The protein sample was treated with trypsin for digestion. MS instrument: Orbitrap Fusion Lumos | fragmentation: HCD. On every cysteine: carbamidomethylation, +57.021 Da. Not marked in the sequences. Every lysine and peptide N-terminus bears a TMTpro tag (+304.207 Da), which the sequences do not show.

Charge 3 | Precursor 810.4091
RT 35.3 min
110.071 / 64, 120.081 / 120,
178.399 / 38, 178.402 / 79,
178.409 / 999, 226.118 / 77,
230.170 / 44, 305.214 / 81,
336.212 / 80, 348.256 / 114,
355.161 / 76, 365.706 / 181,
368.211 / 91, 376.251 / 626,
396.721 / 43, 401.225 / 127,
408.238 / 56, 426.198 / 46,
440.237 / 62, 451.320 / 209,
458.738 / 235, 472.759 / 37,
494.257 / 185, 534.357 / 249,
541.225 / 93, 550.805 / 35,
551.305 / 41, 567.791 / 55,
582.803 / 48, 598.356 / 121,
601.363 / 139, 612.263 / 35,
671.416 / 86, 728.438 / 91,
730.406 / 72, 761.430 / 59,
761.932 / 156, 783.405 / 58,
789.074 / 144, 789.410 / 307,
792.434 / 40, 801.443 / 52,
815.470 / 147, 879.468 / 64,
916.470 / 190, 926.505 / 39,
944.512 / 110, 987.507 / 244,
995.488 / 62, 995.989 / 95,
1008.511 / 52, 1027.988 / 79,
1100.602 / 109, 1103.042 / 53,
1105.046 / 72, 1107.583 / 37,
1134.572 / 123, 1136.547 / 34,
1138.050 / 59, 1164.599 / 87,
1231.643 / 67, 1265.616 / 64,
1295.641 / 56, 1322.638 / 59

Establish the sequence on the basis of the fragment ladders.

Precursor record: m/z 810.4091 | charge 3+ | neutral mass 2428.205 Da.

Start at 19.018 (water plus a proton) and follow the y series from the C-terminus:
y1 451.320: +432.302 = K(+304.21)
y2 598.356: +147.036 = M(+15.99)
y4 792.434: +194.078 = tentatively G + H, order unknown
y5 879.468: +87.034 = S
y6 1008.511: +129.043 = E
y7 1107.583: +99.072 = V
y8 1164.599: +57.016 = G
y9 1295.641: +131.042 = M
End of the y ladder to MH+: 1133.57 = an unread stretch

b ions read from the N-terminal end; the starting point is a proton (1.007):
b1 376.251: +375.244 = A with the terminal +304.21
b3 601.363: +225.112 = tentatively P + Q, order unknown
b4 730.406: +129.043 = E
b5 801.443: +71.037 = A
b6 916.470: +115.027 = D
b7 987.507: +71.037 = A
b8 1134.572: +147.065 = F
b9 1265.616: +131.044 = M
b10 1322.638: +57.022 = G

These singly charged ions give only part of the sequence: A[225.112]EADAFMGVES[194.078]M[Oxidation]K.

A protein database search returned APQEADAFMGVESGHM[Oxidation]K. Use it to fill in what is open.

PQ weighs 225.111, for the gap of 225.112.
GH weighs 194.080, for the gap of 194.078.
Total: 2428.201 Da calculated, 2428.205 Da from the precursor.

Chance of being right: 99%
Fragment annotation: 110.071 is H immonium, 120.081 is F immonium, 305.214 is intact tag, 336.212 is y3-CH4SO++, 348.256 is a1, 355.161 is internal PQE, 368.211 is y3++, 376.251 is b1, 396.721 is y4++, 408.238 is y5-CH4SO++, 426.198 is internal PQEA, 440.237 is y5++, 451.320 is y1, 534.357 is y2-CH4SO, 541.225 is internal PQEAD, 550.805 is y8-CH4SO++, 551.305 is y8-CH4SO++ iso1, 582.803 is y8++, 598.356 is y2, 601.363 is b3, 612.263 is internal PQEADA, 671.416 is y3-CH4SO, 728.438 is y4-CH4SO, 730.406 is b4, 789.074 is prec-CH4SO+++, 789.410 is prec-CH4SO+++ iso1, 792.434 is y4, 801.443 is b5, 815.470 is y5-CH4SO, 879.468 is y5, 916.470 is b6, 944.512 is y6-CH4SO, 987.507 is b7, 1008.511 is y6, 1100.602 is y8-CH4SO, 1107.583 is y7, 1134.572 is b8, 1164.599 is y8, 1231.643 is y9-CH4SO, 1265.616 is b9, 1295.641 is y9, 1322.638 is b10